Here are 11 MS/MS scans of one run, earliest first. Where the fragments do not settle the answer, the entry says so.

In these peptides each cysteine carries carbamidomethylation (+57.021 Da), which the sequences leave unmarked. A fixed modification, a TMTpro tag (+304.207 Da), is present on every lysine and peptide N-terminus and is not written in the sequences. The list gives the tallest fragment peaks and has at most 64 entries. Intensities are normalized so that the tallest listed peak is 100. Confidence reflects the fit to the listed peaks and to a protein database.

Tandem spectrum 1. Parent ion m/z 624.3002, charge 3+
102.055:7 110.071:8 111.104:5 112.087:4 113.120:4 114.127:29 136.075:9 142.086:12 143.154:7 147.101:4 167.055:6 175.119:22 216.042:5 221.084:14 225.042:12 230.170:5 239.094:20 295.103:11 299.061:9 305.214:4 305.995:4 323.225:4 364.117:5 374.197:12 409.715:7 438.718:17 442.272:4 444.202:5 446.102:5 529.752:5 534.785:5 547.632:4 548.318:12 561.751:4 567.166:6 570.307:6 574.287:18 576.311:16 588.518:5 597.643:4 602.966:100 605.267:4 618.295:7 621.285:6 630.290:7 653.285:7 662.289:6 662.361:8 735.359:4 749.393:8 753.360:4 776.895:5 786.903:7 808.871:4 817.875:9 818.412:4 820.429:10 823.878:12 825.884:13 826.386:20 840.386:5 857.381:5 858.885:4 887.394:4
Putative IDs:
  ARY[+79.9663]EM[+15.9949]ASNPLYR	90%
Modified residues: phosphorylation on Y3 and oxidation on M5
Mass error: +1.0 ppm
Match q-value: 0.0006
Peak assignments: parent-64(3+) at 602.966; y1 at 175.119; y4 at 548.318; y7 at 820.429; imm(Y) at 136.075; y5 at 662.361; y6 at 749.393; imm(E) at 102.055; b8-18(2+) at 653.285; parent-18(3+) at 618.295; b8(2+) at 662.289; imm(Y(ph)) at 216.042; b4-17(2+) at 444.202; b6(2+) at 561.751; intact tag at 305.214; b7(2+) at 605.267; imm(R-17) at 112.087; b4-17 at 887.394

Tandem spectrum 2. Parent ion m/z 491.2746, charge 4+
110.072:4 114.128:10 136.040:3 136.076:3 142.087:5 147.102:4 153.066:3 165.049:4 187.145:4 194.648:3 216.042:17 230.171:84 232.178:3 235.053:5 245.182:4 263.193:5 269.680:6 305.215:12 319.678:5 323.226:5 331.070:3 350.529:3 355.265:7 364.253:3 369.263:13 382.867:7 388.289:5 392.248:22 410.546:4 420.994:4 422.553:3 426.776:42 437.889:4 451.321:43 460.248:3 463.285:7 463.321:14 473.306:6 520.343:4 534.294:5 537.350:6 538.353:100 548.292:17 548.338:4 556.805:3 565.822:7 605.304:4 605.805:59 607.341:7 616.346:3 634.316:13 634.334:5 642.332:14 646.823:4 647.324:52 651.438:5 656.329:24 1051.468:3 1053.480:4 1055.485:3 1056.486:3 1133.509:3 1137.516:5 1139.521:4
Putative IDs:
  KDY[+79.9663]DTLSK	98%
Modified residues: phosphorylation on Y3
Mass error: +0.0 ppm
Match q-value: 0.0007
Peak assignments: y2 at 538.353; b4(2+) at 605.805; b5-18(2+) at 647.324; y1 at 451.321; b2(2+) at 426.776; b5(2+) at 656.329; imm(Y(ph)) at 216.042; b3(2+) at 548.292; b1(2+) at 369.263; intact tag at 305.215; y2(2+) at 269.680; y3 at 651.438; y2-18 at 520.343; imm(Y) at 136.076

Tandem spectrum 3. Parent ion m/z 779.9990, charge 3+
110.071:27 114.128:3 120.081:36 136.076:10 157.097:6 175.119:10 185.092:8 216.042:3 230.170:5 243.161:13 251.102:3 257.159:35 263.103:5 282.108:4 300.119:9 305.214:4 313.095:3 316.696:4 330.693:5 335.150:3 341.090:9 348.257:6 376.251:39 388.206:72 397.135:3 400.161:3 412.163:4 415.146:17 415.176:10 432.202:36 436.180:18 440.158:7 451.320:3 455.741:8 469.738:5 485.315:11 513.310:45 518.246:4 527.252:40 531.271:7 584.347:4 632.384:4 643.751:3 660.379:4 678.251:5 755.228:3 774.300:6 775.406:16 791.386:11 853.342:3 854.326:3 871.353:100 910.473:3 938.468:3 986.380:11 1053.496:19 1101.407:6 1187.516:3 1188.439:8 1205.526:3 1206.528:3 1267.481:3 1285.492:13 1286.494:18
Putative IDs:
  AHFDYDPSDDPY[+79.9663]VPCR	99%
Modified residues: phosphorylation on Y12
Mass error: +0.8 ppm
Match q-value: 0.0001
Peak assignments: y6 at 871.353; b4(2+) at 388.206; b2 at 513.310; b6(2+) at 527.252; b1 at 376.251; y3 at 432.202; imm(F) at 120.081; b2(2+) at 257.159; imm(H) at 110.071; b6 at 1053.496; y6(2+) at 436.180; y10 M+1 at 1286.494; int DPSD at 415.146; b4 at 775.406; y10 at 1285.492; y7 at 986.380; a2 at 485.315; y3-17 at 415.176; imm(Y) at 136.076; y1 at 175.119; int PY[+79.9663] at 341.090; int DPS at 300.119; int PS at 185.092; y9 at 1188.439; y4 at 531.271; int PY[+79.9663]V at 440.158; int PS-28 at 157.097; y8 at 1101.407; a1 at 348.257; y5 at 774.300; int FD at 263.103; b3(2+) at 330.693; b5(2+) at 469.738; b6-18(2+) at 518.246; int DPS-18 at 282.108; intact tag at 305.214; b3 at 660.379; a3 at 632.384; b5 at 938.468; y6-17 at 854.326; int HFD at 400.161; a5 at 910.473; int PY[+79.9663]-28 at 313.095; imm(Y(ph)) at 216.042; y10-18 at 1267.481; int PSDDPY[+79.9663] at 755.228; y2 at 335.150

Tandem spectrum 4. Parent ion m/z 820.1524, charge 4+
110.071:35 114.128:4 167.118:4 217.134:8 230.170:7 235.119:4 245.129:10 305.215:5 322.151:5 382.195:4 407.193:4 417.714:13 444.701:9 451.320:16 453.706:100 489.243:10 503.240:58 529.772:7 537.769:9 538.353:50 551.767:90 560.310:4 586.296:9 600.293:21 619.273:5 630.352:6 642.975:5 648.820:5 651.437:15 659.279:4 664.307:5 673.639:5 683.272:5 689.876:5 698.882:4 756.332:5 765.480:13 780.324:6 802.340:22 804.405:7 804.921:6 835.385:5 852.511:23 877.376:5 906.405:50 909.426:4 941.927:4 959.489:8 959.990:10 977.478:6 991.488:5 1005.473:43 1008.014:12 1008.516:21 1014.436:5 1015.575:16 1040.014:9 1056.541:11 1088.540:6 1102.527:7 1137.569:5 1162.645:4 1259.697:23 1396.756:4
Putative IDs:
  RSY[+79.9663]DVPPPPM[+15.9949]EPDHPFYSNISK	99%
Modified residues: phosphorylation on Y3 and oxidation on M10
Mass error: -0.2 ppm
Peak assignments: b4(2+) at 453.706; b6(2+) at 551.767; b5(2+) at 503.240; b4 at 906.405; y2 at 538.353; b5 at 1005.473; imm(H) at 110.071; y5 at 852.511; y8 at 1259.697; y15-64(2+) M+1 at 1008.516; b7(2+) at 600.293; y6 at 1015.575; y1 at 451.320; y3 at 651.437; y4 at 765.480; y15-64(2+) at 1008.014; y16-64(2+) at 1056.541; y14-64(2+) M+1 at 959.990; int PF at 245.129; y15(2+) at 1040.014; b4-18(2+) at 444.701; int PF-28 at 217.134; y14-64(2+) at 959.489; b6 at 1102.527; y8(2+) at 630.352; a5 at 977.478; y11(2+) at 804.921; y16(2+) at 1088.540; b8(2+) at 648.820; int PPM[+15.9949]EPD at 683.272; y14(2+) at 991.488; b11(2+) at 835.385; b14(3+) at 673.639; intact tag at 305.215; y9-18(2+) at 689.876; y7 at 1162.645; int HP at 235.119; y9(2+) at 698.882; y9 at 1396.756

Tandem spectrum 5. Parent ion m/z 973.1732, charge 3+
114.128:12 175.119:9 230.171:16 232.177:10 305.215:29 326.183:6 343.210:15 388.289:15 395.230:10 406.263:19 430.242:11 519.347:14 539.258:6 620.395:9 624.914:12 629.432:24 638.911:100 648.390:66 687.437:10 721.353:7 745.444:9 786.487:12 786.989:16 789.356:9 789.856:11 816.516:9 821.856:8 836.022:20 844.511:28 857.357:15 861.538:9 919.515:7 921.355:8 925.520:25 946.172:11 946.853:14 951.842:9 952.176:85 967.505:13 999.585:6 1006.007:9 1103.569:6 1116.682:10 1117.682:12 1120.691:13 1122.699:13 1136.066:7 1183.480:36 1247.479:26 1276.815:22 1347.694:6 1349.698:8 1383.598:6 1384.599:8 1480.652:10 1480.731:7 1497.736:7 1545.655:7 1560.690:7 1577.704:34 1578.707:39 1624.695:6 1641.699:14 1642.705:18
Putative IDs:
  TLEPVKPPTVPNDY[+79.9663]M[+15.9949]TSPAR	99%
Modified residues: phosphorylation on Y14 and oxidation on M15
Mass error: +0.8 ppm
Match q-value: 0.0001
Peak assignments: b6(2+) at 638.911; b3 at 648.390; y14-64 M+1 at 1578.707; y10-64 at 1183.480; y14-64 at 1577.704; intact tag at 305.215; b5 at 844.511; y10 at 1247.479; int PVK at 629.432; b6 at 1276.815; b10(2+) at 836.022; b1 at 406.263; y14 M+1 at 1642.705; b9(2+) M+1 at 786.989; y3 at 343.210; y7-64 at 857.357; y14 at 1641.699; b2 at 519.347; parent-17(3+) at 967.505; b9(2+) at 786.487; y4 at 430.242; b7(2+) at 687.437; y13-64 at 1480.652; int PPTV at 395.230; b4 at 745.444; a3 at 620.395; a5 at 816.516; y1 at 175.119; parent-64(3+) at 951.842; y7 at 921.355; y12-64 M+1 at 1384.599; y3-17 at 326.183; y12-64 at 1383.598

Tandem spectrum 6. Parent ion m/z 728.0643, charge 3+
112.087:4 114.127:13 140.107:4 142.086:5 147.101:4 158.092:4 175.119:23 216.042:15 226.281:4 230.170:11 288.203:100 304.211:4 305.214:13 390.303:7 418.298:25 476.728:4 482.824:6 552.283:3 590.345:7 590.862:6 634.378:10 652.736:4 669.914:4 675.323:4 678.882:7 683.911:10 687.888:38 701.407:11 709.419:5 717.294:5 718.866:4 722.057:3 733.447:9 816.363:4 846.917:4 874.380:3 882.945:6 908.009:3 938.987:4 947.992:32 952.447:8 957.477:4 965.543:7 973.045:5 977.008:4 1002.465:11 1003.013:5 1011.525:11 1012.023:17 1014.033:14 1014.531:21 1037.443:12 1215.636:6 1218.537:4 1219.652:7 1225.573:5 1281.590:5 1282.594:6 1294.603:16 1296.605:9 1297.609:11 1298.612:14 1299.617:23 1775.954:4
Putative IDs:
  INKSESVVY[+79.9663]ADIR	99%
Modified residues: phosphorylation on Y9
Mass error: +0.9 ppm
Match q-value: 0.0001
Peak assignments: y2 at 288.203; b11(2+) at 947.992; b1 at 418.298; y1 at 175.119; imm(Y(ph)) at 216.042; intact tag at 305.214; y8 at 1002.465; b7(2+) at 683.911; b6(2+) at 634.378; b8(2+) at 733.447; a1 at 390.303; y12(2+) at 882.945; b3(2+) at 482.824; b5(2+) at 590.862; y5 at 717.294; y6 at 816.363; y10 at 1218.537; b11-18(2+) at 938.987; y1-17 at 158.092; imm(R-17) at 112.087; parent-18(3+) at 722.057

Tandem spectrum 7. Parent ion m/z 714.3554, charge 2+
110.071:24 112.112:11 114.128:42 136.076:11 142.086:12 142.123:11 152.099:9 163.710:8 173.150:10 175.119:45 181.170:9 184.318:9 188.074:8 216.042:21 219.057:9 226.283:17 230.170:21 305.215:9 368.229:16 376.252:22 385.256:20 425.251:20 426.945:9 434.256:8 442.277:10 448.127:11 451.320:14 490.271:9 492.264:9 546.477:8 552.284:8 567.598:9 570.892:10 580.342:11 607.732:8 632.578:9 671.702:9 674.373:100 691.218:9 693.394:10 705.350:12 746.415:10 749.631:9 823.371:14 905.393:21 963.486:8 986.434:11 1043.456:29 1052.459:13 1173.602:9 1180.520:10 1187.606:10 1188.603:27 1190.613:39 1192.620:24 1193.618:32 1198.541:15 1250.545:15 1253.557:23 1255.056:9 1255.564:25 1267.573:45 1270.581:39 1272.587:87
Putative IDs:
  AFGY[+79.9663]YGPLR	95%
Modified residues: phosphorylation on Y4
Mass error: -0.6 ppm
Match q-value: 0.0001
Peak assignments: y1 at 175.119; b6 at 1043.456; b1 at 376.252; imm(Y(ph)) at 216.042; y7 at 905.393; y4-17 at 425.251; y3 at 385.256; y3-17 at 368.229; b4 at 823.371; y8 at 1052.459; parent-18(2+) at 705.350; b3 at 580.342; b5 at 986.434; imm(Y) at 136.076; int FGY[+79.9663] at 448.127; y4 at 442.277; intact tag at 305.215

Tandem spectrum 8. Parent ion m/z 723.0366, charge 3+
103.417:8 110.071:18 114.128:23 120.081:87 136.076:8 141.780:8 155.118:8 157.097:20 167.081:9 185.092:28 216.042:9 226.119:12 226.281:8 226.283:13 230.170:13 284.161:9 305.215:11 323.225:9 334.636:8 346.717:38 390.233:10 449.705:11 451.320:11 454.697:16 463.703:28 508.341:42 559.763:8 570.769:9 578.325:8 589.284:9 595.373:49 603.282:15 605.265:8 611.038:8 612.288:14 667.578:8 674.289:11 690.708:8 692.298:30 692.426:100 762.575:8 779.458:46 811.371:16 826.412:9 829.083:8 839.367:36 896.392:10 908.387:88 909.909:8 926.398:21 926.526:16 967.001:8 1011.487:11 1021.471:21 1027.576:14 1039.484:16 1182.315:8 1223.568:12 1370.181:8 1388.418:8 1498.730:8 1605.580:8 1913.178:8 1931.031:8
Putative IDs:
  GY[+79.9663]SFSLTTFSPSGK	99%
Modified residues: phosphorylation on Y2
Mass error: -0.7 ppm
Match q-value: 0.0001
Peak assignments: y4 at 692.426; b5-18 at 908.387; imm(F) at 120.081; y3 at 595.373; y5 at 779.458; y2 at 508.341; y4(2+) at 346.717; b4 at 839.367; b3 at 692.298; int SP at 185.092; b5 at 926.398; b6-18 at 1021.471; int SP-28 at 157.097; a4 at 811.371; b6 at 1039.484; y6 at 926.526; y7 at 1027.576; b8-18 at 1223.568; intact tag at 305.215; a6 at 1011.487; y1 at 451.320; b3-18 at 674.289; y5(2+) at 390.233; int SP-18 at 167.081; imm(Y(ph)) at 216.042; b2 at 605.265; imm(Y) at 136.076

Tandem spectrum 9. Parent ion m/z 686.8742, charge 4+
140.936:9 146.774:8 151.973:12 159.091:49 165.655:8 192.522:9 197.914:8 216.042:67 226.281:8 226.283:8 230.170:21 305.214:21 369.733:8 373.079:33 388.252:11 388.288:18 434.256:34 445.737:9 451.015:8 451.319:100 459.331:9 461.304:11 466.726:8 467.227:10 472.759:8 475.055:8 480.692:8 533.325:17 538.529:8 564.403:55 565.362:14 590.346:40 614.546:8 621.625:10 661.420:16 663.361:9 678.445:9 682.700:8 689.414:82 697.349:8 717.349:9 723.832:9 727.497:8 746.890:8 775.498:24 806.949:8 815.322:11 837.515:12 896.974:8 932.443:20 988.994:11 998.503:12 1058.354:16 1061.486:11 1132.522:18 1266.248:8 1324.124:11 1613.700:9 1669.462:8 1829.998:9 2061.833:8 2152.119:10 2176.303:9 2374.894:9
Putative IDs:
  EVGVY[+79.9663]EALKDDSWLK	99%
Modified residues: phosphorylation on Y5
Mass error: +0.8 ppm
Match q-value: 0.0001
Peak assignments: y1 at 451.319; b4 at 689.414; imm(Y(ph)) at 216.042; y2 at 564.403; imm(W) at 159.091; b3 at 590.346; b1 at 434.256; int Y[+79.9663]E at 373.079; intact tag at 305.214; b5 at 932.443; b7 at 1132.522; b2 at 533.325; a4 at 661.420; y4 at 837.515; b6 at 1061.486; b12-18(2+) at 988.994; int KDD at 663.361; b10(2+) at 896.974

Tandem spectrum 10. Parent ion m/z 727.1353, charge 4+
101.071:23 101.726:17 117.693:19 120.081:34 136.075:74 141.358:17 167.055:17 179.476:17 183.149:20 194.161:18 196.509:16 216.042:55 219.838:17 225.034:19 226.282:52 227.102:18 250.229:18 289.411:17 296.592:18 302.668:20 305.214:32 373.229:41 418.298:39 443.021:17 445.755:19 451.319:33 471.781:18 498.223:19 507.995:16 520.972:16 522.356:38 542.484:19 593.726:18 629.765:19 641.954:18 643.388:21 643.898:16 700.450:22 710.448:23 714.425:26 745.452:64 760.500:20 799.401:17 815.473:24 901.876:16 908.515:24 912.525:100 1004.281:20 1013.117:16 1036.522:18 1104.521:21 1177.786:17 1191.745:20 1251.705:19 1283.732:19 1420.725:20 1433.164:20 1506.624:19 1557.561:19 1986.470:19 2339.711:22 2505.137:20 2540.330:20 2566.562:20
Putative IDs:
  LAQQYYLVY[+79.9663]QEPIPTAQLVQR	70%
  LAQQYY[+79.9663]LVYQEPIPTAQLVQR	20%
The site of the modification is ambiguous.
Peak assignments (best match): y8 at 912.525; imm(Y) at 136.075; b4 at 745.452; imm(Y(ph)) at 216.042; b1 at 418.298; intact tag at 305.214; y6 at 714.425; b5 at 908.515; y7 at 815.473; imm(Q) at 101.071; y5 at 643.388; y11 at 1251.705; b8 at 1283.732

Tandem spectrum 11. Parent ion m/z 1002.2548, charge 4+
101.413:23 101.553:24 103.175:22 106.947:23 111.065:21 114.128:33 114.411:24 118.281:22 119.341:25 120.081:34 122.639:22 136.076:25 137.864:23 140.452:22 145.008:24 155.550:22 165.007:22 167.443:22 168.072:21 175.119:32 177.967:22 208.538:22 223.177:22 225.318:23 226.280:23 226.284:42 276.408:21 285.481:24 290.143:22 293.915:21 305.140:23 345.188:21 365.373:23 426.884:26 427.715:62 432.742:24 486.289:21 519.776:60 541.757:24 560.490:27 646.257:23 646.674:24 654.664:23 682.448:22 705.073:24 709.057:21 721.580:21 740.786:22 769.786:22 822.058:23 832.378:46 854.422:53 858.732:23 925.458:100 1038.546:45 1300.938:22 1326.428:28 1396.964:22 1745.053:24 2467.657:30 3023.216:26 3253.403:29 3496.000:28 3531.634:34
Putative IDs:
  TAFDDAIAELDTLNEDSY[+79.9663]KDSTLIM[+15.9949]QLLR	60%
Peak assignments: b6 at 925.458; b5 at 854.422; b7 at 1038.546; imm(F) at 120.081; y1 at 175.119; imm(Y) at 136.076

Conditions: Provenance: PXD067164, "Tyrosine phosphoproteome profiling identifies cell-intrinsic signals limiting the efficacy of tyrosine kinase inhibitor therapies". The biological source of the sample is Homo sapiens. Tyrosine phosphoproteome profiling of tyrosine kinase-driven non-small cell lung cancer cell lines that are tolerant or sensitive to genotype-matched kinase inhibitors (MET, ALK, EGFR), comparing basal and inhibitor-treated phosphotyrosine signaling. Each run is one TMTpro multiplex combining several cell lines and treatment conditions for one driver kinase. Sample conditions: material: cultured cancer cells; medium: RPMI-1640 with 10% FBS; extract: phosphotyrosine peptide immunoprecipitation then Fe-NTA enrichment. Proteolysis was carried out with trypsin. Which instrument and fragmentation? Orbitrap Exploris 480 and HCD.